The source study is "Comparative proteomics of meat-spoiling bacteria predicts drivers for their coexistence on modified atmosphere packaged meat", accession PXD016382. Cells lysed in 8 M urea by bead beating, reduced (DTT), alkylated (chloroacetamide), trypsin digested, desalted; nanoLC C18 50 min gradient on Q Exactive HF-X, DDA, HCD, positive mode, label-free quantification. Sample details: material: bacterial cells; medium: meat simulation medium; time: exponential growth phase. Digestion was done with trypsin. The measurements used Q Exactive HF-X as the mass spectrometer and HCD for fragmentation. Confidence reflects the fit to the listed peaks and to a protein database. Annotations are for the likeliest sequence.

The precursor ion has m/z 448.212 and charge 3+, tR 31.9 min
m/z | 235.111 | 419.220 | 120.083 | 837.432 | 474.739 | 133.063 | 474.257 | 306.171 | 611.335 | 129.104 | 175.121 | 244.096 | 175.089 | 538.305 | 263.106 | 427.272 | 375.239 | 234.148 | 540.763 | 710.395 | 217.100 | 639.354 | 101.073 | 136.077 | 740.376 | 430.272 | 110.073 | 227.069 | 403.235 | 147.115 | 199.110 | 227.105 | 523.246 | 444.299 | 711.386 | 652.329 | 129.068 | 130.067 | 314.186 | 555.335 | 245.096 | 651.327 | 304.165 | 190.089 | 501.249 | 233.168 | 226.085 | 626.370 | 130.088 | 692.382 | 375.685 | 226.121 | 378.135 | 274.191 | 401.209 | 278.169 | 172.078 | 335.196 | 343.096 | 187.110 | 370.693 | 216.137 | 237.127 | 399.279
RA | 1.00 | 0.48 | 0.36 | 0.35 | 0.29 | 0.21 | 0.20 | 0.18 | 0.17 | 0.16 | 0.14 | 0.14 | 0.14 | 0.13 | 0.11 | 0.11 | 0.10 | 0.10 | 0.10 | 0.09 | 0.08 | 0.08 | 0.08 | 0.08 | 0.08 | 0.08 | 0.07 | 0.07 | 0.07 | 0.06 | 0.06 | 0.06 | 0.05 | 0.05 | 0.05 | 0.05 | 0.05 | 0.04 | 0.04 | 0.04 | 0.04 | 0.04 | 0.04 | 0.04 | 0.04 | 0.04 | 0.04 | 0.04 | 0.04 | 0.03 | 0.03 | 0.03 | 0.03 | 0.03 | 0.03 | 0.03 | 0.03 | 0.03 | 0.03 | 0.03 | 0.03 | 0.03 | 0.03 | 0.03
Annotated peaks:
- y1, 175.121
- y2, 304.165
- y3, 403.235
- y5, 611.335
- y5^2, 306.171
- y6, 740.376
- y6^2, 370.693
- y7, 837.432
- y7^2, 419.220
- y9^2, 540.763
- b2, 263.106
- b3, 378.135
- y8-NH3^2, 474.739
- b2-H2O, 245.096
- a2, 235.111
- internal PE-CO, 199.110
- internal QP, 226.121
- internal PE, 227.105
- internal DQ, 244.096
- imm. Q, 101.073
- imm. H, 110.073
- imm. F, 120.083
Peptide matches:
  DFDQPEHAVER	99%
Intensity explained: 60%; Backbone bonds with an ion: 8 of 10; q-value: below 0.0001